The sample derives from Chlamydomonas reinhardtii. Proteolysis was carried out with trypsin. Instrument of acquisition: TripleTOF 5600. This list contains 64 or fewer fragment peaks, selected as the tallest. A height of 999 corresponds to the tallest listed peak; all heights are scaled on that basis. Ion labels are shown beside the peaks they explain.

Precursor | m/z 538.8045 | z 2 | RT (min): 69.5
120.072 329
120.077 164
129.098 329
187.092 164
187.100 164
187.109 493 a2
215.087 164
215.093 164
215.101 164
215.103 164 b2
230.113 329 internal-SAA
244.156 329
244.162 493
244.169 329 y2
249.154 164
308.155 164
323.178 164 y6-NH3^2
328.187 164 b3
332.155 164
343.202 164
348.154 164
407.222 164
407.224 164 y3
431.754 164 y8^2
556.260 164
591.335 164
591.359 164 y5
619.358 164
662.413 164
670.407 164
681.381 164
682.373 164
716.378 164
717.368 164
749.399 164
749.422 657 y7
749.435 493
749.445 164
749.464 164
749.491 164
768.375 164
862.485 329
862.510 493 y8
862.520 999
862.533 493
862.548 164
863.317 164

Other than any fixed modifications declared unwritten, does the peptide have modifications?
The answer is no.

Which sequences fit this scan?
DVLSAALYPK
Confidence: 98%

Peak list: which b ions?
b2 and b3.